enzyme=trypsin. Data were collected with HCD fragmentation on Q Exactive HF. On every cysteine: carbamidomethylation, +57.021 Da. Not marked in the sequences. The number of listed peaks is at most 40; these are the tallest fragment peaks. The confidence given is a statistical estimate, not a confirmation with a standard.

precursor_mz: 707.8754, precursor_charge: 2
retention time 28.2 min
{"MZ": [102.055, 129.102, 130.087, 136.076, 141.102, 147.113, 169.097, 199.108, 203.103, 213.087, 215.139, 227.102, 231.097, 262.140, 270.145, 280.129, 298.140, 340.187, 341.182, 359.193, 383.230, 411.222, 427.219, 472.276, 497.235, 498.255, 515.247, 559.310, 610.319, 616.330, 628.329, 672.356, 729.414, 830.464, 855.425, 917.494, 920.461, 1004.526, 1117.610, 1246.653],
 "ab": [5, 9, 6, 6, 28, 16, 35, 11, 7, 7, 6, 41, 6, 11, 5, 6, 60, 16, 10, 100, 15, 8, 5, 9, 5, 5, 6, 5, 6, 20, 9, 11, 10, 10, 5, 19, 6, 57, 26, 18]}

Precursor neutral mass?
In daltons, 1413.736, from (m/z − 1.00728) × 2.

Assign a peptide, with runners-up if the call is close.
APEISSTLGSIPDK (0.99)

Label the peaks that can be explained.
359.19: y3
298.14: b3
1004.53: y10
227.10: int(PE)
169.10: b2
141.10: a2
1117.61: y11
616.33: y6
917.49: y9
1246.65: y12
340.19: int(PEI)
147.11: y1
383.23: a4
199.11: int(PE-28)
672.36: y13^2+
262.14: y2
729.41: y7
341.18: y3-18
830.46: y8
129.10: y1-18
472.28: y4
411.22: b4
213.09: int(PD)
280.13: b3-18
215.14: int(TL)
130.09: y1-17
559.31: y5
102.06: imm(E)
427.22: int(PEIS)
270.15: a3
498.26: b5

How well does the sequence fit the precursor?
Calculation gives m/z 707.8748, hence an error of +0.8 ppm.

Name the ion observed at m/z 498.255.
mz=498.255; ion=b5; description=the first 5 residues (APEIS), charge 1+

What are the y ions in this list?
y1, y2, y3, y4, y5, y6, y7, y8, y9, y10, y11, y12 and y13.

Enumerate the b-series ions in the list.
b2, b3, b4 and b5.